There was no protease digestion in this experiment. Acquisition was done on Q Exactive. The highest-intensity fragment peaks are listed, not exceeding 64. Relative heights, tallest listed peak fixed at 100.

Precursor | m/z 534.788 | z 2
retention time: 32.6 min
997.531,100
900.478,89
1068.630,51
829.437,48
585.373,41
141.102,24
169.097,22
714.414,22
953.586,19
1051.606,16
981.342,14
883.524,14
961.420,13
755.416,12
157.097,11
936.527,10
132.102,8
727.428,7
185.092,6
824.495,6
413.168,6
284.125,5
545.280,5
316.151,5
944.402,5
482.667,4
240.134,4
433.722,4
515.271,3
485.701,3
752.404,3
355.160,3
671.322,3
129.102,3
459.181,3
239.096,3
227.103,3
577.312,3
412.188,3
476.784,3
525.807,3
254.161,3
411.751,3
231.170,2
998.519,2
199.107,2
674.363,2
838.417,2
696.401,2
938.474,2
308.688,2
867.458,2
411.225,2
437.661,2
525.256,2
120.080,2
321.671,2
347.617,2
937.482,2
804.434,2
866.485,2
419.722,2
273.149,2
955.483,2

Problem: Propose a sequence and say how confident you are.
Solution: APADEPRTVL
Confidence: near certain, 99%

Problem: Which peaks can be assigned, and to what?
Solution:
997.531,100 y9
900.478,89 y8
1068.630,51 none
829.437,48 y7
585.373,41 y5
141.102,24 a2
169.097,22 b2
714.414,22 y6
953.586,19 none
1051.606,16 none
981.342,14 none
883.524,14 none
961.420,13 none
755.416,12 none
157.097,11 none
936.527,10 none
132.102,8 y1
727.428,7 none
185.092,6 none
824.495,6 none
413.168,6 int PADE
284.125,5 int PAD
545.280,5 none
316.151,5 none
944.402,5 none
482.667,4 none
240.134,4 b3
433.722,4 none
515.271,3 none
485.701,3 none
752.404,3 none
355.160,3 b4
671.322,3 none
129.102,3 none
459.181,3 none
239.096,3 none
227.103,3 int EP
577.312,3 none
412.188,3 none
476.784,3 none
525.807,3 none
254.161,3 int PR
411.751,3 none
231.170,2 y2
998.519,2 none
199.107,2 int EP-CO
674.363,2 none
838.417,2 none
696.401,2 y6-H2O
938.474,2 none
308.688,2 none
867.458,2 none
411.225,2 none
437.661,2 none
525.256,2 none
120.080,2 none
321.671,2 none
347.617,2 none
937.482,2 none
804.434,2 none
866.485,2 none
419.722,2 none
273.149,2 none
955.483,2 none

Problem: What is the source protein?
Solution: Suppressor APC domain-containing protein 2 (SAPCD2, Q86UD0), residues 126 to 135.